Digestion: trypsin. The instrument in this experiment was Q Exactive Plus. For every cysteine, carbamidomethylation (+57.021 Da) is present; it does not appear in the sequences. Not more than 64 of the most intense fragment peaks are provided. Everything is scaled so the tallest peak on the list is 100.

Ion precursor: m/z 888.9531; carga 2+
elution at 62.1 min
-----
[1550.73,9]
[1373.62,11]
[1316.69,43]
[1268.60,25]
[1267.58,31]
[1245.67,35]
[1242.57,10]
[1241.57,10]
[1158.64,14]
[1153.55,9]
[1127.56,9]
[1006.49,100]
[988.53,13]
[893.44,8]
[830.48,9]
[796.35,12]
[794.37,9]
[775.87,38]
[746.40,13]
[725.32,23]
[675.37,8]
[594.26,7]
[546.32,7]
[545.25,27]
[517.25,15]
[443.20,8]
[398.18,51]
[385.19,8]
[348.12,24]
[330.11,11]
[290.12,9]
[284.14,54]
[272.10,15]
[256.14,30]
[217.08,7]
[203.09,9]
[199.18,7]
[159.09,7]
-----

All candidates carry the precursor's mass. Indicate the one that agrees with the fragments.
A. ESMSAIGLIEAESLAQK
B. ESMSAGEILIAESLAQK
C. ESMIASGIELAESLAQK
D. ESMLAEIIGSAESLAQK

C, that is, ESMIASGIELAESLAQK. Number of matched b and y ions: 7 for A, 5 for B, 9 for C and 7 for D.

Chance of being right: 99%
Assigned peaks:
b2 217.08
b3-H2O 330.11
b3 348.12
b4-H2O 443.20
y5 546.32
y6 675.37
y7 746.40
y9 988.53
y11 1158.64
y12 1245.67
y13 1316.69